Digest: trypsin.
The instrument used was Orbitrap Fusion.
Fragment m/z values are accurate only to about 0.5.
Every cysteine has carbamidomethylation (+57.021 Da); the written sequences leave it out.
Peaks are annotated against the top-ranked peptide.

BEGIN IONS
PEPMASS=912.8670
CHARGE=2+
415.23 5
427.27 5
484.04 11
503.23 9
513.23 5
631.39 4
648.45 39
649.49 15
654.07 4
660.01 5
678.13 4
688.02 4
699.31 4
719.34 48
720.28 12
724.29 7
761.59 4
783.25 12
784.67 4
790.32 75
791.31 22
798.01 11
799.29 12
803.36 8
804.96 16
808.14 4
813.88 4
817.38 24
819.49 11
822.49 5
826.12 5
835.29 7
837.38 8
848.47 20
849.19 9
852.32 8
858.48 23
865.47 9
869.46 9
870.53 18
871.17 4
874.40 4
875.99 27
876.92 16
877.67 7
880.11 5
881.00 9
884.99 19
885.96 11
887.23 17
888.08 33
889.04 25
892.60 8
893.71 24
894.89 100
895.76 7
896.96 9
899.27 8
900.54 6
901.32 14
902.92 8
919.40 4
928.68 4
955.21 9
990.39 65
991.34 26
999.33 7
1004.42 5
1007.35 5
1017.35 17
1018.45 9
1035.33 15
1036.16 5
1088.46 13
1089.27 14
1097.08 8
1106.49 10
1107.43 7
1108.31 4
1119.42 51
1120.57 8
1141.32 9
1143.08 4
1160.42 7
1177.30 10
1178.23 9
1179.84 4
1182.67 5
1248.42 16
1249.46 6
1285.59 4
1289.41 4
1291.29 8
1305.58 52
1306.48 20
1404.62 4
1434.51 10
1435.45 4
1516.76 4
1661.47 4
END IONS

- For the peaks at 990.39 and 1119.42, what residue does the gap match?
  A gap of 129.03 fits glutamate (E), residue mass 129.04.

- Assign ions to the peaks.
  y5	648.45
y6	719.34
y7	790.32
y8	919.40
y9	990.39
y10	1119.42
y11	1248.42
y12	1305.58
y13	1434.51
y15++	804.96
y16++	848.47
b8	835.29
b10	1035.33
b11	1106.49
b12	1177.30
b13	1291.29
y8-H2O	901.32
b8-H2O	817.38
b10-H2O	1017.35
b11-H2O	1088.46
b16-NH3	1661.47
a7	678.13
a10	1007.35
y5 isotope	649.49
y6 isotope	720.28
y7 isotope	791.31
y9 isotope	991.34
b10-H2O isotope	1018.45
b10 isotope	1036.16
b11 isotope	1107.43
y10 isotope	1120.57
b12 isotope	1178.23
y11 isotope	1249.46
y12 isotope	1306.48
y13 isotope	1435.45

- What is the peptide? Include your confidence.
  ESSSEGEEAEAANEEEK
Confidence in the match: 99%

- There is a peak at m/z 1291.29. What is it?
  m/z 1291.29 represents b13, namely the first 13 residues (ESSSEGEEAEAAN), charge 1+.

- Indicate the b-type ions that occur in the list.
  b8, b10, b11, b12 and b13.